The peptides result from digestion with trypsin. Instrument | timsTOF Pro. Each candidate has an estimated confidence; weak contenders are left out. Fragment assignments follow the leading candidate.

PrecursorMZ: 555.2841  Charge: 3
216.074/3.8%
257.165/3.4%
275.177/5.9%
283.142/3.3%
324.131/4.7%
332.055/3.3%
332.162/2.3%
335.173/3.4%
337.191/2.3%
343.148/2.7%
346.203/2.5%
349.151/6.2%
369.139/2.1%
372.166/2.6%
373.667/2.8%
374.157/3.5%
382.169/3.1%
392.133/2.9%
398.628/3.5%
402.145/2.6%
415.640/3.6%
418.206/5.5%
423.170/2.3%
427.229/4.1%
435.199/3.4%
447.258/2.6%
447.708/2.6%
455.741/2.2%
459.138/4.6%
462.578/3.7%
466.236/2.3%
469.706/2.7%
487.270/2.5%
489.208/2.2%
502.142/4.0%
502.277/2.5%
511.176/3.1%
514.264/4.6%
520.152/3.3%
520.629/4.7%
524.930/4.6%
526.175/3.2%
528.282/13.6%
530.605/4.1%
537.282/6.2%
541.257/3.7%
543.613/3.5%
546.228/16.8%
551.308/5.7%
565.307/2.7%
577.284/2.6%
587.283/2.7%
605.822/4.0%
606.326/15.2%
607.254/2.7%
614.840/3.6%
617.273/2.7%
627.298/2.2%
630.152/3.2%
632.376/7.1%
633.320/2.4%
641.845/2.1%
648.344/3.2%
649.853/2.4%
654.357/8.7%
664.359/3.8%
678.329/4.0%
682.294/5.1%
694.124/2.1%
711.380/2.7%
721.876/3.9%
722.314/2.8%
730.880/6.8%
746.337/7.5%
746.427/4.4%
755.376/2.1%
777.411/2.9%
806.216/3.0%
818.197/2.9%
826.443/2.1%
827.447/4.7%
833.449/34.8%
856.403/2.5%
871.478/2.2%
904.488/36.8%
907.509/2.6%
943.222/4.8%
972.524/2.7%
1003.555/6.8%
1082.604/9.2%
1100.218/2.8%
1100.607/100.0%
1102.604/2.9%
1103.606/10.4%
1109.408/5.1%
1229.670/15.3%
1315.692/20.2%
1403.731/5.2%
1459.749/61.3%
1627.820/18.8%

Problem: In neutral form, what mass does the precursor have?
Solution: 1662.830 Da, found by subtracting 1.00728 from the m/z and multiplying the difference by 3.

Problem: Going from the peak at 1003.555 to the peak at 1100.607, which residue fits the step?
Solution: Taking the difference yields 97.052, in agreement with proline (P), residue mass 97.053.

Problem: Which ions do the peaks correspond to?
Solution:
ion	m/z
y_4	346.203
y_5	447.258
y_6	632.376
y_7	746.427
y_8	833.449
y_9	904.488
y_10	1003.555
y_10++	502.277
y_11	1100.607
y_12++	614.840
y_13	1315.692
y_15	1459.749
b_4	349.151
y_11-H2O	1082.604
y_12-H2O++	605.822
y_12-NH3++	606.326
y_15-NH3++	721.876
b_6-H2O	546.228
int PVASNK(cam)	654.357

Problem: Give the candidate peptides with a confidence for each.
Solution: GFGSSQPVASNK(cam)TAAGK
Match confidence: probable

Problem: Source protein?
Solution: Thrombospondin type 3 repeat-containing protein (SAMN05444388_109118, A0A1M5S404), residues 452 to 468; the same sequence is also encoded elsewhere (other genes: 1).